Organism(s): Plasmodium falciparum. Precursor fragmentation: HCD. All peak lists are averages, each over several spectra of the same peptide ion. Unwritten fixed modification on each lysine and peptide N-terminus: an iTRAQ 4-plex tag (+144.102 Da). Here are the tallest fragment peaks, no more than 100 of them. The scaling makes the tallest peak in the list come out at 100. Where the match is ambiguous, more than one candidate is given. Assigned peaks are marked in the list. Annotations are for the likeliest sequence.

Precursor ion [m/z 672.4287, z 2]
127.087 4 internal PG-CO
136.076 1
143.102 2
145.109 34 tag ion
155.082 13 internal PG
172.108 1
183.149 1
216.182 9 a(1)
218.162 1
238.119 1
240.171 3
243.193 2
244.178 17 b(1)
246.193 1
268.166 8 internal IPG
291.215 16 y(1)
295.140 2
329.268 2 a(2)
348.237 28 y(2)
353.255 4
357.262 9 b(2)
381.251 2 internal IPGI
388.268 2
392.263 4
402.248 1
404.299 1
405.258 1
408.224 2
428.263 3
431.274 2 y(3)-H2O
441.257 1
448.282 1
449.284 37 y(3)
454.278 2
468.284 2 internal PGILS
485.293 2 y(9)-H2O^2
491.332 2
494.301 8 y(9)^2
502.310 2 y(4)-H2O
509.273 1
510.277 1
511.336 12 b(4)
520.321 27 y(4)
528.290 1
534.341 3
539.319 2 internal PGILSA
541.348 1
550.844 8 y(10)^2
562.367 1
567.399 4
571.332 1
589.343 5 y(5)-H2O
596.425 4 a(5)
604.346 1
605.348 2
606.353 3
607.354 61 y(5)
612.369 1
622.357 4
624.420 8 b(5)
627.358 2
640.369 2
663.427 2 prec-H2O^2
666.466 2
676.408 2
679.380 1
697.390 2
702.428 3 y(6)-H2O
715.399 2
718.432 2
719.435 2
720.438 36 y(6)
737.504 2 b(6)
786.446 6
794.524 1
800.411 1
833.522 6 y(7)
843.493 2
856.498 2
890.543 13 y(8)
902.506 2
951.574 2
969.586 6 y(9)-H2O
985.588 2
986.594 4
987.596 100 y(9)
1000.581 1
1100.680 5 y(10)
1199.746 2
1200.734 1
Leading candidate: VIPGILSATGK
Reliability: high
Theoretical neutral mass: 1342.8428 Da | Cleavages seen: 10 of 10 | Order taken from the database: none